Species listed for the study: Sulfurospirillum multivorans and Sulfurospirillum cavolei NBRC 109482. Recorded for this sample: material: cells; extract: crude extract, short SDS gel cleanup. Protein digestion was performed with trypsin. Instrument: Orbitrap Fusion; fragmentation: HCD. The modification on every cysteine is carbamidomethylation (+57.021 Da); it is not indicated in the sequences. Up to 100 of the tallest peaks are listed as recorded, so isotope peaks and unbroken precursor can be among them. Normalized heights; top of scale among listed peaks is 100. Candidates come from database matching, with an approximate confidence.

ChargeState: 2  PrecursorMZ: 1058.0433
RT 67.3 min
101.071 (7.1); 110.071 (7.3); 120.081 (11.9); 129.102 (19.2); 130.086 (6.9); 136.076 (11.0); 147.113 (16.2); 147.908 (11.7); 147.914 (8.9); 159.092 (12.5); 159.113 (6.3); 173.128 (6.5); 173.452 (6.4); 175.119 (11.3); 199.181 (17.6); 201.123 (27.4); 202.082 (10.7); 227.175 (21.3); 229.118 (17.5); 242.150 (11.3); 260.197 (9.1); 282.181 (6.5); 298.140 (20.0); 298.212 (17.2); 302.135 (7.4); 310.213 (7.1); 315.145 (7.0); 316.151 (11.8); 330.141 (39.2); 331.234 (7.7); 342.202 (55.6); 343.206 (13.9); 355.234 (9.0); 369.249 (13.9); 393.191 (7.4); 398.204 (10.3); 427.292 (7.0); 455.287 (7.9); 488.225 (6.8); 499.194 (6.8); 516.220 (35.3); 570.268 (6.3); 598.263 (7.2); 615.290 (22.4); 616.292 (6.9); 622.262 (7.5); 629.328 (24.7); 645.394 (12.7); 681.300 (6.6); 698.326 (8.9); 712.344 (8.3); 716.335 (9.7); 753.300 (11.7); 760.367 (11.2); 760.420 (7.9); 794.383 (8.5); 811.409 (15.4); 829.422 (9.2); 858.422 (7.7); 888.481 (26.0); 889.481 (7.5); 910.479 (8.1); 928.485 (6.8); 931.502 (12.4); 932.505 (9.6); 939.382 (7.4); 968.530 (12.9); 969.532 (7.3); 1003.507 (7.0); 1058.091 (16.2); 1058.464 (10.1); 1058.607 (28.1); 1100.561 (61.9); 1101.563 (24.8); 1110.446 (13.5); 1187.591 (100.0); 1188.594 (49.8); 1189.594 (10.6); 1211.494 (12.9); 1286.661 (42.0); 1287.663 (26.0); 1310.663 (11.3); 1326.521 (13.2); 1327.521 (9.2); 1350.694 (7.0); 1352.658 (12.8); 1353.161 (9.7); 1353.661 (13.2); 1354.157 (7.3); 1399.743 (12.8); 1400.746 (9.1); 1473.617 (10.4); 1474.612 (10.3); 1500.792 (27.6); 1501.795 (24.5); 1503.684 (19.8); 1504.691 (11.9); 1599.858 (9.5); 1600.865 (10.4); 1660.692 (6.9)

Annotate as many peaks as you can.
101.071 [imm(Q)]; 129.102 [y1-H2O]; 130.086 [y1-NH3]; 147.113 [y1]; 159.092 [imm(W)]; 173.128 [internal VT-CO]; 201.123 [internal VT]; 202.082 [b2]; 260.197 [y2]; 298.212 [internal IAI]; 315.145 [internal QW]; 330.141 [b3]; 331.234 [y3]; 427.292 [y4-NH3]; 488.225 [a4]; 499.194 [b4-NH3]; 516.220 [b4]; 598.263 [b5-NH3]; 615.290 [b5]; 616.292 [b5 13C]; 645.394 [y6]; 698.326 [b6-H2O]; 716.335 [b6]; 760.420 [y7]; 811.409 [b7-H2O]; 829.422 [b7]; 888.481 [y9]; 889.481 [y9 13C]; 910.479 [b8-H2O]; 928.485 [b8]; 1003.507 [y10]; 1100.561 [y11]; 1101.563 [y11 13C]; 1187.591 [y12]; 1188.594 [y12 13C]; 1189.594 [y12 13C2]; 1286.661 [y13]; 1287.663 [y13 13C]; 1399.743 [y14]; 1400.746 [y14 13C]; 1500.792 [y15]; 1501.795 [y15 13C]; 1599.858 [y16]; 1600.865 [y16 13C]

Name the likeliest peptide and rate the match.
SNQWVTLVSPDGADNSIAIK 0.99